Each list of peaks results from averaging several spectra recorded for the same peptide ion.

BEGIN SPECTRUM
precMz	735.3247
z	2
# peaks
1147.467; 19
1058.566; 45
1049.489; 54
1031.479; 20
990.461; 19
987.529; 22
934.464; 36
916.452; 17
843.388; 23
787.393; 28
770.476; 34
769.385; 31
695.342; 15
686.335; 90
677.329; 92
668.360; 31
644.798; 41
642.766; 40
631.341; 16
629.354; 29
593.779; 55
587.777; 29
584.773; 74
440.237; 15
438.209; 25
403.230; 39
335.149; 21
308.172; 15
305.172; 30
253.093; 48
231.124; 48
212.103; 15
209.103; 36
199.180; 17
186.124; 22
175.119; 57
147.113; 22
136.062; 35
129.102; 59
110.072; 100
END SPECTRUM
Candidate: GKHDFSS[Phospho]IDVER
Probability: 50%
Lower-ranked matches: GKHDFS[Phospho]SIDVER - 50%
Explained peaks for the leading candidate: 175.119 is y1, 403.230 is y3, 631.341 is y5, 1147.467 is y9, 642.766 is y10 2+, 186.124 is b2, 438.209 is b4, 787.393 is y7-H3PO4, 934.464 is y8-H3PO4, 1049.489 is y9-H3PO4, 593.779 is y10-H3PO4 2+, 305.172 is b3-H2O, 686.335 is precursor-H3PO4 2+, 253.093 is internal HD, 110.072 is immonium H

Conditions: Species sampled: Escherichia coli. The spectra were recorded with HCD fragmentation.